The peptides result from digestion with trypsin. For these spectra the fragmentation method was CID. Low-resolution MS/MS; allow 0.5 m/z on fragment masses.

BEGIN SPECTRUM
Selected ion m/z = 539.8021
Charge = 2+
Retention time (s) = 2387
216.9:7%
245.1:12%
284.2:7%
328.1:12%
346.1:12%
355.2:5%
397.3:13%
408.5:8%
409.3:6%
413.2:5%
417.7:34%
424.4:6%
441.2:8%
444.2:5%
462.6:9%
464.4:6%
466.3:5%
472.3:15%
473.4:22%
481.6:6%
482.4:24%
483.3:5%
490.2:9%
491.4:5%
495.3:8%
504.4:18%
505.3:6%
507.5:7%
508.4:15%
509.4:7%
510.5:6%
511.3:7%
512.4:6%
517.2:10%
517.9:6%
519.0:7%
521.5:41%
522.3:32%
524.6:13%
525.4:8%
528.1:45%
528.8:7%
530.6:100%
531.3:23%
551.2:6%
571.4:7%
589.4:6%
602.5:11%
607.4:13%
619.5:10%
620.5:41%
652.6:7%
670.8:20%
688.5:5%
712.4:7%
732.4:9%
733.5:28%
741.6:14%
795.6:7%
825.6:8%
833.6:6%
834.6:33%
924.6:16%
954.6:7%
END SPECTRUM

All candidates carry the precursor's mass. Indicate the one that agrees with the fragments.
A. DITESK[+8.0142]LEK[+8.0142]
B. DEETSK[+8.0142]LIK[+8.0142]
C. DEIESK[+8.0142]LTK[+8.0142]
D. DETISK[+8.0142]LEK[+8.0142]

It is D, DETISK[+8.0142]LEK[+8.0142]. Ion types: b and y; matched: 7 for A, 7 for B, 8 for C and 12 for D.

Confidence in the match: 99%
Ion assignments:
* 245.1 = b2
* 284.2 = y2
* 328.1 = b3-H2O
* 346.1 = b3
* 397.3 = y3
* 417.7 = y7²⁺
* 441.2 = b4-H2O
* 473.4 = y8-H2O²⁺
* 482.4 = y8²⁺
* 530.6 = precursor-H2O²⁺
* 602.5 = y5-H2O
* 620.5 = y5
* 733.5 = y6
* 795.6 = b7
* 834.6 = y7
* 924.6 = b8